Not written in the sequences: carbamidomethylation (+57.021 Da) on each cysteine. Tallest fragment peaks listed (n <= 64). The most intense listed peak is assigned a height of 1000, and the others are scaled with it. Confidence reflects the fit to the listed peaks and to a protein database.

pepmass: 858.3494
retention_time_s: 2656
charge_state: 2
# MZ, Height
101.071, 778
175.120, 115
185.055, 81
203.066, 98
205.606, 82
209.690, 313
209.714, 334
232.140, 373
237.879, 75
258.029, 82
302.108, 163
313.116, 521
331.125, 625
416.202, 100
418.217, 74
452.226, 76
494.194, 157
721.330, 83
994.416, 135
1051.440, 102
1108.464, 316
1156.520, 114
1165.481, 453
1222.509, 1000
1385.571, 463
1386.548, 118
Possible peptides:
* DSQYGGGGGSESDTWGR, very strong
Modified residues: none | Formula: C69H98N22O30 | Matched intensity: 79% | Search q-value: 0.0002 | Observed mass: 1714.684 Da | Stretches of unproven order: D1-S2, G9-E11, S12-T14
Identified fragments: immonium Q (101.071) | y_1 (175.120) | b_2-H2O (185.055) | b_2 (203.066) | y_2 (232.140) | b_3-H2O (313.116) | b_3 (331.125) | y_3 (418.217) | b_4 (494.194) | y_6 (721.330) | y_9 (994.416) | y_10 (1051.440) | y_11 (1108.464) | y_12 (1165.481) | y_13 (1222.509) | y_14 (1385.571)

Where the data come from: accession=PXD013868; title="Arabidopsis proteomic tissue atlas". Derived from Arabidopsis thaliana. Conditions of this sample: strain: Columbia-0; genotype: wild type. Digestion enzyme: trypsin. Acquisition: HCD on Q Exactive HF.